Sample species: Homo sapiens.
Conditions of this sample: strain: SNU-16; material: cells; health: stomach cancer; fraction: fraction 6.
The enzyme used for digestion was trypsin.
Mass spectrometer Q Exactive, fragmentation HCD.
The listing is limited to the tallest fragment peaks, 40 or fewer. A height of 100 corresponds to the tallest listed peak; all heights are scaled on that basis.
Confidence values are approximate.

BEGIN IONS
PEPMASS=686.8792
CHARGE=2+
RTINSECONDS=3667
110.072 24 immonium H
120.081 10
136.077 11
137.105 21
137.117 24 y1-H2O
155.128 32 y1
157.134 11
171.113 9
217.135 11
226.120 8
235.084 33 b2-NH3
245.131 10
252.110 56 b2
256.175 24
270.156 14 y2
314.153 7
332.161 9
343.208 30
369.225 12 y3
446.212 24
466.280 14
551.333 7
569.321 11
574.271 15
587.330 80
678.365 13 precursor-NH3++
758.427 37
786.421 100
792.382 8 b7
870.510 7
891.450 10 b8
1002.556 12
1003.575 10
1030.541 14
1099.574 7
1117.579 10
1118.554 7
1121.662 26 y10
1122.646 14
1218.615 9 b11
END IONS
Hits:
- NHPQMIAVLVDK(+8.01) [99%]
PTMs: a heavy SILAC label on K12
Calculated monoisotopic mass: 1371.7424 Da
Mass error: +1.0 ppm
Matched intensity: 33%
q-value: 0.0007
Species: Homo sapiens
Precursor neutral mass: 1371.744 Da